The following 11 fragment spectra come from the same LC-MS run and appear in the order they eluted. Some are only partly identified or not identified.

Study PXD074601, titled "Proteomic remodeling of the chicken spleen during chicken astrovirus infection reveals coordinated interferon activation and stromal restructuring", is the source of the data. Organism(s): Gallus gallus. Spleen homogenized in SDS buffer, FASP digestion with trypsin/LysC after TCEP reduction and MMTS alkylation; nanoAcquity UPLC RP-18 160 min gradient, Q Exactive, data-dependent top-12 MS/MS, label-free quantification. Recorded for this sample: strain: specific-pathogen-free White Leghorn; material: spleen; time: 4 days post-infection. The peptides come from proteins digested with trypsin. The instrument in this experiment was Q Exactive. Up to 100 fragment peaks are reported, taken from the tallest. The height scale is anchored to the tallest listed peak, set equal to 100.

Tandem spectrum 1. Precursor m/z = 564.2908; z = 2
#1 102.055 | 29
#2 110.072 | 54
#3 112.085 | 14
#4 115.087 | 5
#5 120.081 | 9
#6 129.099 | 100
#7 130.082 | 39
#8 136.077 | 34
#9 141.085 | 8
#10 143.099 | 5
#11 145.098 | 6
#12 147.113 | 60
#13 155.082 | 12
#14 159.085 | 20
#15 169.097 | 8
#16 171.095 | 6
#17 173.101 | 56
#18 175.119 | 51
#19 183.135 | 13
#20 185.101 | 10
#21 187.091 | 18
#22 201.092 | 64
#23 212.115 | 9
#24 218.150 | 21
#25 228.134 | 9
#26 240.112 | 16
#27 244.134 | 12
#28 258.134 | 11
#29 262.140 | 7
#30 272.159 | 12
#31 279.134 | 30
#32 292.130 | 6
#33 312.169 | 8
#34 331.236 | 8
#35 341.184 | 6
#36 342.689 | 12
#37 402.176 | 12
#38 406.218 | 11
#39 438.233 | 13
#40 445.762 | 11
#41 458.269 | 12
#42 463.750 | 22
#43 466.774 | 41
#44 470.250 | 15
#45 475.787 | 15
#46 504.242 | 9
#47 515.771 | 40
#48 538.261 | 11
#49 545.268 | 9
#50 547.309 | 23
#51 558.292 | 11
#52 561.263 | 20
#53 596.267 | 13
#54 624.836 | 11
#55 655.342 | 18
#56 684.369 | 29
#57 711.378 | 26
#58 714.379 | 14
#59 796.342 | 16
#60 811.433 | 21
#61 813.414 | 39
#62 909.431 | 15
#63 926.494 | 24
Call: AEIEHSELAK as its M+1 isotope, probability 0.99
PTMs: none
Theoretical neutral mass: 1125.5666 Da
Cleavages seen: 7 of 9
Taxon: Gallus gallus
Peak annotations: 102.055 [immonium E], 110.072 [immonium H], 147.113 [y1], 218.150 [y2], 331.236 [y3], 342.689 [y6^2], 463.750 [y8^2], 547.309 [y5], 684.369 [y6], 796.342 [b7], 813.414 [y7], 909.431 [b8], 926.494 [y8]

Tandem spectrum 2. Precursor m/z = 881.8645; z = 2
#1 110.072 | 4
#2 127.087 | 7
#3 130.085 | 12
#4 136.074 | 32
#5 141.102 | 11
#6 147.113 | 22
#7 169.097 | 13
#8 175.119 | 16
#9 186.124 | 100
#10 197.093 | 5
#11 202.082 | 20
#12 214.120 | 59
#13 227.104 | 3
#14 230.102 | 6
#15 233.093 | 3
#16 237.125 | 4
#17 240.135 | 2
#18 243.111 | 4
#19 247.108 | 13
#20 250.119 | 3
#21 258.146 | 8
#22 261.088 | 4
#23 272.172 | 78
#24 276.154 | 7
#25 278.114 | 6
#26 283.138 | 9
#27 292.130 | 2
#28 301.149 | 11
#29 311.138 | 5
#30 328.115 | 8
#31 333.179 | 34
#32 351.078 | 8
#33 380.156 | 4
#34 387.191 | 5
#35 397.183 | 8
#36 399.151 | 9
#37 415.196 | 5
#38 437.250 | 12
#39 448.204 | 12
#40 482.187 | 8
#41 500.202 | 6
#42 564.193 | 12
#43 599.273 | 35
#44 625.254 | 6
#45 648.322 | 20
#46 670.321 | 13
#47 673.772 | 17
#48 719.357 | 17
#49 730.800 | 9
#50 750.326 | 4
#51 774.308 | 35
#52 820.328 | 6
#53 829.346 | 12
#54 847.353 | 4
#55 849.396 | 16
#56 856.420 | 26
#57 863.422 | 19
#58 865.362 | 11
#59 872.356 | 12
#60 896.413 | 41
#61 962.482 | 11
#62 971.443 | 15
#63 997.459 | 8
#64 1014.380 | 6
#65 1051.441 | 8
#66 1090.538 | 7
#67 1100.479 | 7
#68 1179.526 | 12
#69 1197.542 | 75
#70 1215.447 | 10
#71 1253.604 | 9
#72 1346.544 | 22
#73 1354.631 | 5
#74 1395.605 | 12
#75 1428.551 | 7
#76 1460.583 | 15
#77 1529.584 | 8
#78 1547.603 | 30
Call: NVSNC[+45.9877]PEDHASLDGEK as its M+2 isotope, probability 0.99
PTMs: methylthio (MMTS) blocking on C5
Theoretical neutral mass: 1759.7141 Da
Cleavages seen: 13 of 15
Taxon: Gallus gallus
Peak annotations: 110.072 [immonium H], 130.085 [y1-NH3], 147.113 [y1], 186.124 [a2], 197.093 [b2-NH3], 202.082 [SN internal], 214.120 [b2], 227.104 [PE internal], 258.146 [y2-H2O], 276.154 [y2], 283.138 [b3-H2O], 301.149 [b3], 333.179 [y3], 351.078 [SNC[+45.9877] internal], 387.191 [ASLD internal], 397.183 [b4-H2O], 415.196 [b4], 448.204 [y4], 564.193 [b5], 599.273 [y11^2], 648.322 [y6], 673.772 [y12^2], 719.357 [y7], 730.800 [y13^2], 774.308 [y14^2], 856.420 [y8], 872.356 [precursor-NH3^2], 971.443 [y9], 1100.479 [y10], 1179.526 [y11-H2O], 1197.542 [y11], 1346.544 [y12], 1428.551 [b13], 1460.583 [y13], 1529.584 [y14-H2O], 1547.603 [y14]

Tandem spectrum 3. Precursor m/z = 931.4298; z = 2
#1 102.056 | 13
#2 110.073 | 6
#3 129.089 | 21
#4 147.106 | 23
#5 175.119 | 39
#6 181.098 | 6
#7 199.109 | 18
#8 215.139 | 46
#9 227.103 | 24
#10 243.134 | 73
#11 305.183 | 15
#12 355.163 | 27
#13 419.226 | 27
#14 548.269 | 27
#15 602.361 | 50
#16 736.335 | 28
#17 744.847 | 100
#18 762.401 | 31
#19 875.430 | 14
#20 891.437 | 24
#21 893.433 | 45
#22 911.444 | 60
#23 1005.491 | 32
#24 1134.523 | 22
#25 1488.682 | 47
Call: IEEPEQENETLENGTK as its M+2 isotope, probability 0.99
PTMs: none
Theoretical neutral mass: 1858.8432 Da
Cleavages seen: 9 of 15
Peak annotations: 102.056 [immonium E], 199.109 [EP-CO internal], 215.139 [a2], 227.103 [EP internal], 243.134 [b2], 305.183 [y3], 355.163 [PEQ internal], 419.226 [y4], 548.269 [y5], 736.335 [y13-NH3^2], 744.847 [y13^2], 762.401 [y7], 891.437 [y8], 1005.491 [y9], 1134.523 [y10], 1488.682 [y13]

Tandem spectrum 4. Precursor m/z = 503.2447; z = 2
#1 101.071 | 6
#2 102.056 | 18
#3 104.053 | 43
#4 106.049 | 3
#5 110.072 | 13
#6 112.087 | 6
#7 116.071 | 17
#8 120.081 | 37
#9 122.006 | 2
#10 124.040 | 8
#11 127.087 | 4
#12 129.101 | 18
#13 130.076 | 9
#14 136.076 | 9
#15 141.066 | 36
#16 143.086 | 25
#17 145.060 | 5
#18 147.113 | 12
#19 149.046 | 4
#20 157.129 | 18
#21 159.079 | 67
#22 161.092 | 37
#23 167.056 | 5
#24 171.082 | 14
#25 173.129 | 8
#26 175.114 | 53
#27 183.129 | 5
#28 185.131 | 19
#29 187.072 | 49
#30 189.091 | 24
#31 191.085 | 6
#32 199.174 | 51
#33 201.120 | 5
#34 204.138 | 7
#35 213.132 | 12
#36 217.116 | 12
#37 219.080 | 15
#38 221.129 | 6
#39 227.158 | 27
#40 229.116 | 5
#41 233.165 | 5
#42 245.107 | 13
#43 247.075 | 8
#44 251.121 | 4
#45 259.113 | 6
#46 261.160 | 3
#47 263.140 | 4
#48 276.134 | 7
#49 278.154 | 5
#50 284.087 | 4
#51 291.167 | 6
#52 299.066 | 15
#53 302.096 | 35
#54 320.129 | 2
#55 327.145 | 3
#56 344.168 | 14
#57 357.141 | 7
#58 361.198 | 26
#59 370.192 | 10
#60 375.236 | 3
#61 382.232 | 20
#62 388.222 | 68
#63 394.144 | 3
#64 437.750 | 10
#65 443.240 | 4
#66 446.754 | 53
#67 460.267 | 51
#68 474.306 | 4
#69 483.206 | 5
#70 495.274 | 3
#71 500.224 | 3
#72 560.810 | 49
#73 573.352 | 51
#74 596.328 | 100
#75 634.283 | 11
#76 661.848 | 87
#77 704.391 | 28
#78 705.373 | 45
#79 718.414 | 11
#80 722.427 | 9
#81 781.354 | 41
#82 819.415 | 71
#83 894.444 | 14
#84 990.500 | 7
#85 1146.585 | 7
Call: GEDMLVWR, probability 0.98
PTMs: none
Theoretical neutral mass: 1004.4750 Da
Cleavages seen: 5 of 7
Taxon: Gallus gallus
Peak annotations: 102.056 [immonium E], 104.053 [immonium M], 112.087 [immonium R-NH3], 159.079 [a2], 187.072 [b2], 284.087 [b3-H2O], 302.096 [b3], 344.168 [y2-NH3], 361.198 [y2], 443.240 [y3-NH3], 460.267 [y3], 573.352 [y4], 704.391 [y5], 819.415 [y6]

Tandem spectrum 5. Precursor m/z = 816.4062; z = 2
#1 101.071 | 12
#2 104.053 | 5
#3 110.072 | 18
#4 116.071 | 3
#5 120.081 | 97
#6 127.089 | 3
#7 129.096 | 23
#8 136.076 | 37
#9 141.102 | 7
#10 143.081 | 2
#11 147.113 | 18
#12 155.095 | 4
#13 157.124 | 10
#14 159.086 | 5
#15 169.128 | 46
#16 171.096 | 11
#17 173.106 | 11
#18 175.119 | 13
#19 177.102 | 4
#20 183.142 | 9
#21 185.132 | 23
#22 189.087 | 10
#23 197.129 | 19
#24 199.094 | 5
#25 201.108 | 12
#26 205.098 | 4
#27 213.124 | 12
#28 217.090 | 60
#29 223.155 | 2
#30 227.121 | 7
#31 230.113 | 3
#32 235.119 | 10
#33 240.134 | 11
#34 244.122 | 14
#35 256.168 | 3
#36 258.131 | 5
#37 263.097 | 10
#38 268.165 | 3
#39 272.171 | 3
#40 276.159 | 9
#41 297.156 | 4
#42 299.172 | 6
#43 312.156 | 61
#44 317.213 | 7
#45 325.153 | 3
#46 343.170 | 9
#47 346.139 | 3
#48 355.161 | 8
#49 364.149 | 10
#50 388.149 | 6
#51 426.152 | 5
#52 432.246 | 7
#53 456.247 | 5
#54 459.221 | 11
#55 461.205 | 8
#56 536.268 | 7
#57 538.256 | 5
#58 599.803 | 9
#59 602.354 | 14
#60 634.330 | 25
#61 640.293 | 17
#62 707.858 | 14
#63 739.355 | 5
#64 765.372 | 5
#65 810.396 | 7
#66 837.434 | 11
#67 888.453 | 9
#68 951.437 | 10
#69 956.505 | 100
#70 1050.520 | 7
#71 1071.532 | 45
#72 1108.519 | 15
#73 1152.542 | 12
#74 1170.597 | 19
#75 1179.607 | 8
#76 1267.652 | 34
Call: TDFPVDPEQGLDVAK as its M+1 isotope, probability 0.99
PTMs: none
Theoretical neutral mass: 1629.7886 Da
Cleavages seen: 10 of 14
Taxon: Gallus gallus
Peak annotations: 101.071 [immonium Q], 120.081 [immonium F], 147.113 [y1], 189.087 [a2], 299.172 [QGL internal], 312.156 [PVD internal], 317.213 [y3], 346.139 [b3-H2O], 355.161 [PEQ internal], 364.149 [b3], 432.246 [y4], 459.221 [DFPV internal], 461.205 [b4], 536.268 [y10^2], 602.354 [y6], 634.330 [y12^2], 640.293 [PEQGLD internal], 707.858 [y13^2], 765.372 [y14^2], 956.505 [y9], 1071.532 [y10], 1170.597 [y11], 1267.652 [y12]

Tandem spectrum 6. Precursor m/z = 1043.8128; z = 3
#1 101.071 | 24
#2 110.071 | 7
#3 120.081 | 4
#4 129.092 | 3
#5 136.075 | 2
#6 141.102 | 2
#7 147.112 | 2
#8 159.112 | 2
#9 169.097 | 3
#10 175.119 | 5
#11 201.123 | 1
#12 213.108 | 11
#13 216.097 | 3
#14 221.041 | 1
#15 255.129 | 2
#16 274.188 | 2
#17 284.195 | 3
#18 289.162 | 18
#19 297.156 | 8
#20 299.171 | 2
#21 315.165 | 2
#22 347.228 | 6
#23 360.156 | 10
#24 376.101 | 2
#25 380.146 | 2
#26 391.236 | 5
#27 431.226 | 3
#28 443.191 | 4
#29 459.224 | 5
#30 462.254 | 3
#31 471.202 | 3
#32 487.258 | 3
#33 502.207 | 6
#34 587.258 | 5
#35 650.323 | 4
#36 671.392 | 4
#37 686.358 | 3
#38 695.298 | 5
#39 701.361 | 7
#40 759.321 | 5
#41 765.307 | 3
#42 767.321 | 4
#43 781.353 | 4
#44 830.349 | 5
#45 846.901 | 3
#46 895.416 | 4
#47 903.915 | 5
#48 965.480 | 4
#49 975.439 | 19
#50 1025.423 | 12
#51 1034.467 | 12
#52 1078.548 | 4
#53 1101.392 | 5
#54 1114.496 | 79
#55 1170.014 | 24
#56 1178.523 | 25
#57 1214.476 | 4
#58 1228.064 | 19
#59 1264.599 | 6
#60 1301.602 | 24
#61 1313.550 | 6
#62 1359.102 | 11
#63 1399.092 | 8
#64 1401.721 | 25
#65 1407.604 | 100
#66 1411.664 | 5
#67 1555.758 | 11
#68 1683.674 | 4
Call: VSQPDFVQPYQRPASDVIC[+45.9877]QEYQDNR as its M+1 isotope, probability 0.90
PTMs: methylthio (MMTS) blocking on C19
Theoretical neutral mass: 3127.4128 Da
Cleavages seen: 12 of 25
Taxon: Gallus gallus
Peak annotations: 101.071 [immonium Q], 120.081 [immonium F], 136.075 [immonium Y], 159.112 [a2], 169.097 [b2-H2O], 175.119 [y1], 216.097 [SQ internal], 289.162 [y2], 297.156 [b3-H2O], 315.165 [b3], 360.156 [PDF internal], 459.224 [PDFV internal], 695.298 [y5], 975.439 [y16-H2O^2], 1101.392 [y8], 1114.496 [y18^2], 1170.014 [y19-NH3^2], 1178.523 [y19^2], 1214.476 [y9], 1228.064 [y20^2], 1301.602 [y21^2], 1313.550 [y10], 1359.102 [y22^2]

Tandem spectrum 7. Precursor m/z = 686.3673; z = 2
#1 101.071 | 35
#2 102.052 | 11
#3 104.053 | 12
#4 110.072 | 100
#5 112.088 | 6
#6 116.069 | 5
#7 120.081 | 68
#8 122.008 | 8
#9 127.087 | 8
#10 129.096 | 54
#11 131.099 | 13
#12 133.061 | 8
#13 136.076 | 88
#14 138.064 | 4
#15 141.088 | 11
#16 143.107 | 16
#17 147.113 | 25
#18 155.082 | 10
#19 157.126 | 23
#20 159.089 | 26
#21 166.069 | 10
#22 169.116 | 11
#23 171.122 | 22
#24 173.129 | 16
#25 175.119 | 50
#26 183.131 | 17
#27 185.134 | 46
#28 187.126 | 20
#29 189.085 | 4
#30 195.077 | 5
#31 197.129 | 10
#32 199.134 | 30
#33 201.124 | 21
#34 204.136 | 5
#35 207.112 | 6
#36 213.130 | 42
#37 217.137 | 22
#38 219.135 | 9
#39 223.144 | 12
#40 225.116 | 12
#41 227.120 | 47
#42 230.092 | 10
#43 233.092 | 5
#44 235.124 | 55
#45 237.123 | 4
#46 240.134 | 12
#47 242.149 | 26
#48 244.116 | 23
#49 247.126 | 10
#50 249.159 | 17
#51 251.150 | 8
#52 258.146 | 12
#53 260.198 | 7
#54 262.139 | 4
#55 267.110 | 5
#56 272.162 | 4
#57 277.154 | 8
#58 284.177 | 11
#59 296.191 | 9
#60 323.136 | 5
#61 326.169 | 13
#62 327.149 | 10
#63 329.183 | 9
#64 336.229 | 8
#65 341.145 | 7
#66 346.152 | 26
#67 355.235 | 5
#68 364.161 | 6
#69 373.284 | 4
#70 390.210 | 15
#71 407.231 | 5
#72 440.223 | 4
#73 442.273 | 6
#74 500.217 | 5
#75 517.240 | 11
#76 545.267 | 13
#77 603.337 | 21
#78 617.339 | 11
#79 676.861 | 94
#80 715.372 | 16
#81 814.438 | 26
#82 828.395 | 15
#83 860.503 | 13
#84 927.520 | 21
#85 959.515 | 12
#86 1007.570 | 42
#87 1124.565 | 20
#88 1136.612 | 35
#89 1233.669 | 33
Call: HPEFSIQLIMR as its M+1 isotope, probability 0.99
PTMs: none
Theoretical neutral mass: 1369.7176 Da
Cleavages seen: 5 of 10
Taxon: Gallus gallus
Peak annotations: 101.071 [immonium Q], 104.053 [immonium M], 110.072 [immonium H], 112.088 [immonium R-NH3], 120.081 [immonium F], 175.119 [y1], 329.183 [SIQ internal], 346.152 [b3-H2O], 355.235 [IQL internal], 364.161 [b3], 617.339 [y10^2], 676.861 [precursor-H2O^2], 860.503 [y7], 1007.570 [y8], 1136.612 [y9], 1233.669 [y10]

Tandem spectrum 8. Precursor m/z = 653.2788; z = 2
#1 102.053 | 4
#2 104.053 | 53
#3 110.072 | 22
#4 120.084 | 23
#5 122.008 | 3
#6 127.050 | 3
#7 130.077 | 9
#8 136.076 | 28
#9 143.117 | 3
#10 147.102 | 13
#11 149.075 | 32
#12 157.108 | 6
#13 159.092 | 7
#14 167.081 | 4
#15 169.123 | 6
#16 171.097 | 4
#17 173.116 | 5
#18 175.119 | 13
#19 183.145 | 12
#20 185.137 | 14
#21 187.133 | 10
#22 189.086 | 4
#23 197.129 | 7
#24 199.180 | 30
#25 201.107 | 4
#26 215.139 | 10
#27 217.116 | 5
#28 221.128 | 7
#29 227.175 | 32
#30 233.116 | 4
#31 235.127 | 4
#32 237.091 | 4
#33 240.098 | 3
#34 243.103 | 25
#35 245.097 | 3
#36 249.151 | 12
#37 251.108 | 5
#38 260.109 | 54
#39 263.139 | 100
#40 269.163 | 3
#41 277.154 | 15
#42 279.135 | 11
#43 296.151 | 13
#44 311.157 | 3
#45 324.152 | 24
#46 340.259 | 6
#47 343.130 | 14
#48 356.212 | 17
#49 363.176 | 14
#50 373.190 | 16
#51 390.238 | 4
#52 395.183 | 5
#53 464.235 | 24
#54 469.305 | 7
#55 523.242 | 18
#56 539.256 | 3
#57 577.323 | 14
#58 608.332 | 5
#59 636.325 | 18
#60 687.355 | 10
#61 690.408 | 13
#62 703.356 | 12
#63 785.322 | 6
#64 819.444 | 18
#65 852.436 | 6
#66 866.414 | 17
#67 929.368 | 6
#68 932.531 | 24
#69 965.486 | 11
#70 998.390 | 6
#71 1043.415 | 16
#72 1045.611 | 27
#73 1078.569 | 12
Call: HWAQIC[+45.9877]SGNPF, probability 0.99
PTMs: methylthio (MMTS) blocking on C6
Theoretical neutral mass: 1304.5430 Da
Cleavages seen: 6 of 10
Peak annotations: 110.072 [immonium H], 159.092 [immonium W], 263.139 [y2], 296.151 [a2], 395.183 [b3], 523.242 [b4], 608.332 [a5], 636.325 [b5], 785.322 [b6], 929.368 [b8], 1043.415 [b9]

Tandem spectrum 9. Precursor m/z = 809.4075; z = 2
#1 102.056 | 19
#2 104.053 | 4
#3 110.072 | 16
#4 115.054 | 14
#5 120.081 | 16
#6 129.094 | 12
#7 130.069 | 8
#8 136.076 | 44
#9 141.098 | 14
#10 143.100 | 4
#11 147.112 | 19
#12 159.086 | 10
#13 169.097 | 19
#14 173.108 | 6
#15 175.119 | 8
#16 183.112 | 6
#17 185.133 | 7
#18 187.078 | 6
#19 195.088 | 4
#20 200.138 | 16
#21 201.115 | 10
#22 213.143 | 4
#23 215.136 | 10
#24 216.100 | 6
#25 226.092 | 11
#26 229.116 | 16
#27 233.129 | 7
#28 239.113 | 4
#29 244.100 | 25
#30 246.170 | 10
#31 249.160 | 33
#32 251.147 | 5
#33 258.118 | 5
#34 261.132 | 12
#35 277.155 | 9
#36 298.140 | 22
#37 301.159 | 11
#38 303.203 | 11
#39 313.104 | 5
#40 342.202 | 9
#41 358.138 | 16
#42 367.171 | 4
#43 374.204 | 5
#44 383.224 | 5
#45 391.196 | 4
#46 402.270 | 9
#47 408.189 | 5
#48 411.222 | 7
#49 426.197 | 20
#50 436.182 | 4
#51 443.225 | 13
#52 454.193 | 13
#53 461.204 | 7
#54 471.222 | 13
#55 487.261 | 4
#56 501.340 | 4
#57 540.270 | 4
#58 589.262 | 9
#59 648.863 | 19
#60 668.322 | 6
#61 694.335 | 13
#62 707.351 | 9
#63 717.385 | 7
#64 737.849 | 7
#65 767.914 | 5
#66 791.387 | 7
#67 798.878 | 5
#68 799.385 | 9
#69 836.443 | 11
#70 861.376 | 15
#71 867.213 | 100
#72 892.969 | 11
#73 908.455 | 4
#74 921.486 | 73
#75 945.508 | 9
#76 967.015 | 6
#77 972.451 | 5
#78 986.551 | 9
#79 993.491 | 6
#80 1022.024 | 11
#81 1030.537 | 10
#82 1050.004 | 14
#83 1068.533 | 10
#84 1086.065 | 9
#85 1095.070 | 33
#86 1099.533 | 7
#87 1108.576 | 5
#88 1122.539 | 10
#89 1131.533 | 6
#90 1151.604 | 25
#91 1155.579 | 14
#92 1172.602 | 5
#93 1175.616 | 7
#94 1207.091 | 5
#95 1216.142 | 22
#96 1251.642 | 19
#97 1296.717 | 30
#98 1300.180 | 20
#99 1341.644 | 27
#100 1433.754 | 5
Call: YINASFITGYWGPK as its M+1 isotope, probability 0.70; alternatively YIN[+0.9840]ASFITGYWGPK, probability 0.10
Peak annotations (top candidate): 120.081 [immonium F], 136.076 [immonium Y], 147.112 [y1], 249.160 [a2], 277.155 [b2], 391.196 [b3], 487.261 [y4], 707.351 [y6], 791.387 [y7-NH3], 921.486 [y8], 1068.533 [y9], 1155.579 [y10]

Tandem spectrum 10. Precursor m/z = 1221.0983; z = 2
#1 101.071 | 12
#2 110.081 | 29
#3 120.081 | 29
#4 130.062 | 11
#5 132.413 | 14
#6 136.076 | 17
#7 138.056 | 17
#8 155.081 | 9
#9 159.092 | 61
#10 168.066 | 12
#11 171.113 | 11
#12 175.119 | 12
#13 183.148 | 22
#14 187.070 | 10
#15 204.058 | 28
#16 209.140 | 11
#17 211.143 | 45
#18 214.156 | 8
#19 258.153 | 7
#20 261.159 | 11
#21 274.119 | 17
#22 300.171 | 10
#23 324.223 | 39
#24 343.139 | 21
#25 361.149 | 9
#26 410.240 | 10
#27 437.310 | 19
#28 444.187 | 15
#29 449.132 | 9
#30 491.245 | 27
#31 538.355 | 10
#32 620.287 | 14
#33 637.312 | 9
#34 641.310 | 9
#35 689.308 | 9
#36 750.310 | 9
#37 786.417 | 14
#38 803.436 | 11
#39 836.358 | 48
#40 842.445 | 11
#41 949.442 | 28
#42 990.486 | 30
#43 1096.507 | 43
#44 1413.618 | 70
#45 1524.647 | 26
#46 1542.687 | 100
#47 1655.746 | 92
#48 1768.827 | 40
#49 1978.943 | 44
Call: WSSTPLLLETSEFLSEESQEK as its M+1 isotope, probability 0.99
PTMs: none
Theoretical neutral mass: 2439.1693 Da
Cleavages seen: 12 of 20
Taxon: Gallus gallus
Peak annotations: 101.071 [immonium Q], 120.081 [immonium F], 159.092 [immonium W], 183.148 [PL-CO internal], 211.143 [PL internal], 261.159 [FL internal], 274.119 [b2], 324.223 [PLL internal], 343.139 [b3-H2O], 361.149 [b3], 437.310 [PLLL internal], 444.187 [b4-H2O], 491.245 [y4], 620.287 [y5], 836.358 [y7], 949.442 [y8], 1096.507 [y9], 1413.618 [y12], 1524.647 [y13-H2O], 1542.687 [y13], 1655.746 [y14], 1768.827 [y15], 1978.943 [y17]

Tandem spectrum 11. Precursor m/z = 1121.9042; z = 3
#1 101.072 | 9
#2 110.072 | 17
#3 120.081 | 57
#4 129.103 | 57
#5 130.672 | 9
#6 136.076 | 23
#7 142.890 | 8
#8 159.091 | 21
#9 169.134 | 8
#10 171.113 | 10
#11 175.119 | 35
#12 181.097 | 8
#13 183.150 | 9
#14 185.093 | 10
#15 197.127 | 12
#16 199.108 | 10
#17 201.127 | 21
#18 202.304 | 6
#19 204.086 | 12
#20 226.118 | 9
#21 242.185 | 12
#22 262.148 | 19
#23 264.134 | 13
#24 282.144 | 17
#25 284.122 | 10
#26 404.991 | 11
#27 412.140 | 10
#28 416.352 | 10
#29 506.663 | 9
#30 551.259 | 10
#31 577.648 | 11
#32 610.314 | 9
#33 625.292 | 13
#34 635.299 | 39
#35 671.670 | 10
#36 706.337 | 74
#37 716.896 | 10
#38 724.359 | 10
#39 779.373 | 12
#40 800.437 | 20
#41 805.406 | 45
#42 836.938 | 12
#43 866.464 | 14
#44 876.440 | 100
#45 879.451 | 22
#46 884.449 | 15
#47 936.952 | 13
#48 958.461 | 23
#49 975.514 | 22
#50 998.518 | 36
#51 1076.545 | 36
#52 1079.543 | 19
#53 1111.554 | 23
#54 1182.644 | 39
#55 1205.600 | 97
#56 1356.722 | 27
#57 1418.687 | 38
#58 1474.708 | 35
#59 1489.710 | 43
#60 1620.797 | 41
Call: LKPPFPADVGVFGC[+45.9877]PTTVANVETVAVAPTIC[+45.9877]R as its M+2 isotope, probability 0.90
PTMs: methylthio (MMTS) blocking on C14 and methylthio (MMTS) blocking on C31
Theoretical neutral mass: 3360.6743 Da
Cleavages seen: 12 of 31
Taxon: Gallus gallus
Peak annotations: 120.081 [immonium F], 171.113 [VA internal], 175.119 [y1], 181.097 [PT-H2O internal], 199.108 [PT internal], 242.185 [b2], 284.122 [PAD internal], 625.292 [PPFPAD internal], 635.299 [y5], 706.337 [y6], 805.406 [y7], 866.464 [b8], 876.440 [y8], 975.514 [y9], 1076.545 [y10], 1205.600 [y11], 1418.687 [y13], 1474.708 [b14]